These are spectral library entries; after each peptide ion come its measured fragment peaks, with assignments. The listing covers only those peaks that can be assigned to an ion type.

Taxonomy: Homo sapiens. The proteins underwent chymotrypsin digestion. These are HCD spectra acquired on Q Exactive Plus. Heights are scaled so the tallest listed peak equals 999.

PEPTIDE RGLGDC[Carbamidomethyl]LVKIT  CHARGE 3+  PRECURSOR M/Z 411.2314
102.055 120 y1-H2O
120.066 324 y1
133.043 364 C(cam) immonium
215.139 48 y2-H2O
233.148 89 y2
250.134 52 b5^2
299.218 51 a3
327.214 130 b3
341.254 251 int(LVK)
361.244 282 y3
373.188 42 int(C[Carbamidomethyl]LV)
384.235 277 b4
454.338 156 int(LVKI)
460.312 432 y4
482.236 45 b5-NH3
499.261 999 b5
547.809 63 b10-H2O^2
556.813 96 b10^2
573.396 86 y5
631.298 74 a6
659.292 589 b6
744.378 67 a7
772.375 148 b7
843.453 117 a8
871.440 202 b8
Confidence: 99%

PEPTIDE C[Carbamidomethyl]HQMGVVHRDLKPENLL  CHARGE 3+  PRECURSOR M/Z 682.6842
110.071 290 H immonium
133.043 63 a1
199.107 82 int(PE-CO)
200.139 137 int(NL-CO)
227.102 117 int(PE)
228.134 109 int(NL)
245.185 77 y2
270.102 131 a2
280.086 68 b2-H2O
298.096 999 b2
341.145 202 int(PEN)
426.155 282 b3
454.230 108 int(PENL)
585.324 304 y5
610.774 124 b10^2
629.342 171 y16^3
676.680 189 parent-H2O^3
677.010 382 parent-NH3^3
713.290 86 b6
722.854 63 b12-NH3^2
723.357 74 b12-NH3^2+i
731.365 205 b12^2
745.420 150 y13^2
810.945 246 y14^2
844.414 72 b14^2
844.915 105 b14^2+i
865.979 89 y15-H2O^2
866.464 204 y15-NH3^2
874.976 319 y15^2
892.922 77 b15-NH3^2
Confidence: 99%

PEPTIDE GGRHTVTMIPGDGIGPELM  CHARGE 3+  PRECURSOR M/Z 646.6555
102.055 65 E immonium
104.053 225 M immonium
127.087 152 int(PG-CO)
150.058 650 y1
155.081 297 int(PG)
199.107 115 int(PE-CO)
227.102 350 int(PE)
243.133 85 int(EL)
263.142 340 y2
270.108 157 int(PGD)
284.123 494 int(GPE)
327.129 384 int(PGDG)
340.186 102 int(PEL)
346.185 160 b7-H2O^2
355.190 206 b7^2
397.208 118 int(IGPE)
411.704 173 b8-H2O^2
420.710 319 b8^2
440.212 207 int(PGDGI)
477.253 250 b9^2
489.237 83 y4
497.234 108 int(PGDGIG)
546.259 81 y5
608.327 112 b6
640.312 373 b13^2
696.856 102 b14^2
709.373 85 b7
716.367 80 y7
725.364 219 b15^2
812.417 65 a8
838.413 185 b17^2
840.412 368 b8
925.502 299 a9
953.496 999 b9
985.464 131 y10
1222.600 72 b12
1279.618 105 b13
1392.704 107 b14
1449.726 62 b15
Confidence: 99%